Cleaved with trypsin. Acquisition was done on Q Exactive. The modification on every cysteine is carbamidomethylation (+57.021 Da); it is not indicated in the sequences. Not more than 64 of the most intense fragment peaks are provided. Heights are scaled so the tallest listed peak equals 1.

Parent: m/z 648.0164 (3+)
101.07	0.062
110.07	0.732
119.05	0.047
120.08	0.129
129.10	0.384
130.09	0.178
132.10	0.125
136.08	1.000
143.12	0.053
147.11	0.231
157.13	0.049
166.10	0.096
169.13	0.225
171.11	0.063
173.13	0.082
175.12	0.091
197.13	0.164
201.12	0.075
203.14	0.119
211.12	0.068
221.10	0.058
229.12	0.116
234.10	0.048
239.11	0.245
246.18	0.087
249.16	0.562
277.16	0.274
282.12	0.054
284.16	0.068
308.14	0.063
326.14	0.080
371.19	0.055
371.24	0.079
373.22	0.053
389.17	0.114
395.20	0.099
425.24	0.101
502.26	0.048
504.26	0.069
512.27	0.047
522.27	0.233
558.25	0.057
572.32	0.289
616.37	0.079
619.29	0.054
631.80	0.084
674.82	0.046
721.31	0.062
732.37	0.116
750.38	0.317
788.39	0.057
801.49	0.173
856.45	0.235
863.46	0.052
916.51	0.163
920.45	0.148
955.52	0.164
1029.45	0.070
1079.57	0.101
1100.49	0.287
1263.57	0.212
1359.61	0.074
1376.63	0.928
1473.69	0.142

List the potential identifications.
HTSPVLDLYDGKQEIVK
Confidence: 0.99

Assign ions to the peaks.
{"Q immonium": 101.07, "H immonium": 110.07, "y1-18": 129.10, "y1-17": 130.09, "Y immonium": 136.08, "y1": 147.11, "a2": 211.12, "b2-18": 221.10, "b2": 239.11, "y2": 246.18, "internal SPV": 284.16, "b3-18": 308.14, "b3": 326.14, "internal QEI": 371.19, "internal PVLD": 425.24, "b5-18": 504.26, "b5": 522.27, "y5": 616.37, "b7-18": 732.37, "b7": 750.38, "y7": 801.49, "b8": 863.46, "y8": 916.51, "y9": 1079.57}

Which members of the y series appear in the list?
y1, y2, y5, y7, y8 and y9.

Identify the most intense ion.
At m/z 136.08: Y immonium, corresponding to the immonium ion of tyrosine.

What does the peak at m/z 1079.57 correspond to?
At m/z 1079.57 the ion is y9, which denotes the last 9 residues (YDGKQEIVK), charge 1+.